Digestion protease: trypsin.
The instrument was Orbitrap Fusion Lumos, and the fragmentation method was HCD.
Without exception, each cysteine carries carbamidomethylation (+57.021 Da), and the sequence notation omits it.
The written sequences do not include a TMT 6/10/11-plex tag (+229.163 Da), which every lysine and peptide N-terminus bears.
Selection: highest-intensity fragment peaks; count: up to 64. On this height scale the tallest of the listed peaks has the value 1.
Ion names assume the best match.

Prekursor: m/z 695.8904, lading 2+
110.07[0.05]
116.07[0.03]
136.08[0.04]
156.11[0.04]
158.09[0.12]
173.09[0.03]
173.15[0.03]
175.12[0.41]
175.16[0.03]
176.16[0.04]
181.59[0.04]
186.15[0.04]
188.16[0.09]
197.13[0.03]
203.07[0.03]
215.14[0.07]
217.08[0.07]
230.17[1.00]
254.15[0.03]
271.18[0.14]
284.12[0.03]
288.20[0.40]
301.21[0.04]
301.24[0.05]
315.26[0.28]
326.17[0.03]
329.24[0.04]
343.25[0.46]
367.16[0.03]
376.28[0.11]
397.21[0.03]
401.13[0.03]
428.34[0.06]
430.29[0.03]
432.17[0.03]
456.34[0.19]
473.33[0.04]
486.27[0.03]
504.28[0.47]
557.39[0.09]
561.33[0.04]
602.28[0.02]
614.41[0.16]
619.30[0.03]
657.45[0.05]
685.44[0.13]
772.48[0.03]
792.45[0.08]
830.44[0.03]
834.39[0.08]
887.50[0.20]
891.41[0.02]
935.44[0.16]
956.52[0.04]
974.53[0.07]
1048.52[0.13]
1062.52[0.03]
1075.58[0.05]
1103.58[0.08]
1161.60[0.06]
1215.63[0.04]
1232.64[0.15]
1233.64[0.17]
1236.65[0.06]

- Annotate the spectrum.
  175.12: y1, 288.20: y2, 504.28: y4, 619.30: y5, 834.39: y8, 935.44: y9, 1048.52: y10, 343.25: b1, 456.34: b2, 557.39: b3, 614.41: b4, 685.44: b5, 772.48: b6, 887.50: b7, 974.53: b8, 1103.58: b9, 158.09: y1-NH3, 271.18: y2-NH3, 486.27: y4-H2O, 602.28: y5-NH3, 956.52: b8-H2O, 315.26: a1, 428.34: a2, 657.45: a5, 1075.58: a9, 197.13: int IT-H2O, 203.07: int SD, 215.14: int IT, 217.08: int SE, 230.17: tag ion

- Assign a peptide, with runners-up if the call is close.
  * LITGASDSELR, near certain

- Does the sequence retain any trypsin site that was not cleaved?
  No, none.

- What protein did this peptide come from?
  WD repeat-containing protein 3 (A0A8D0N9H6), residues 206 to 216; the same sequence is also encoded elsewhere (other genes: 19).

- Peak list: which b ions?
  b1, b2, b3, b4, b5, b6, b7, b8 and b9.